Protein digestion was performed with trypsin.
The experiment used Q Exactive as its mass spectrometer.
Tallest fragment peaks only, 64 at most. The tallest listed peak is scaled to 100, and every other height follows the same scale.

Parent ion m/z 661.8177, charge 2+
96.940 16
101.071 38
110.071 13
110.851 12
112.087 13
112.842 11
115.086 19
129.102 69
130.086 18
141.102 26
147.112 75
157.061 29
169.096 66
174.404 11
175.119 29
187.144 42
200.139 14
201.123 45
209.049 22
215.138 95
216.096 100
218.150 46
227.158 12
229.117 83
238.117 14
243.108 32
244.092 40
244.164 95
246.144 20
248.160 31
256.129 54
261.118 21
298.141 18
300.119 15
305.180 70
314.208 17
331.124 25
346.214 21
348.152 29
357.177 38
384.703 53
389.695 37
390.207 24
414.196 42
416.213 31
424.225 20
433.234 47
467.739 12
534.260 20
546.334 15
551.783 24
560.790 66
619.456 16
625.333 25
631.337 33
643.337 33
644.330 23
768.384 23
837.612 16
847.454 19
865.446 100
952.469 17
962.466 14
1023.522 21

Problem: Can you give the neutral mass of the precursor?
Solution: 1321.621 Da, obtained as 2 × (m/z − 1.00728).

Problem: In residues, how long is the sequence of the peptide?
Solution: It has 13 residues.

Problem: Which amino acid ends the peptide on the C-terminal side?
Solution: The residue is lysine (K).

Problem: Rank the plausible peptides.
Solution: SDPASPHGEVQAK
Confidence in the match: 0.99
Lower-ranked matches: nothing close

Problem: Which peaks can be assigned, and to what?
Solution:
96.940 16 ?
101.071 38 imm(Q)
110.071 13 imm(H)
110.851 12 ?
112.087 13 ?
112.842 11 ?
115.086 19 ?
129.102 69 y1-H2O+
130.086 18 y1-NH3+
141.102 26 ?
147.112 75 y1+
157.061 29 ?
169.096 66 ?
174.404 11 ?
175.119 29 ?
187.144 42 ?
200.139 14 y2-H2O+
201.123 45 y2-NH3+
209.049 22 ?
215.138 95 ?
216.096 100 ?
218.150 46 y2+
227.158 12 ?
229.117 83 ?
238.117 14 internal-PAS-H2O
243.108 32 ?
244.092 40 ?
244.164 95 ?
246.144 20 ?
248.160 31 ?
256.129 54 internal-PAS
261.118 21 ?
298.141 18 ?
300.119 15 b3+
305.180 70 ?
314.208 17 ?
331.124 25 ?
346.214 21 y3+
348.152 29 ?
357.177 38 internal-EVQ
384.703 53 y7++
389.695 37 ?
390.207 24 ?
414.196 42 internal-GEVQ
416.213 31 ?
424.225 20 y8-H2O++
433.234 47 y8++
467.739 12 y9-H2O++
534.260 20 ?
546.334 15 ?
551.783 24 y11-H2O++
560.790 66 y11++
619.456 16 ?
625.333 25 ?
631.337 33 y6+
643.337 33 ?
644.330 23 ?
768.384 23 ?
837.612 16 ?
847.454 19 y8-H2O+
865.446 100 y8+
952.469 17 y9+
962.466 14 ?
1023.522 21 y10+

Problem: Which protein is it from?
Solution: AMP-dependent synthetase and ligase (NITMOv2_2743, A0A0K2GDX8), residues 384 to 396.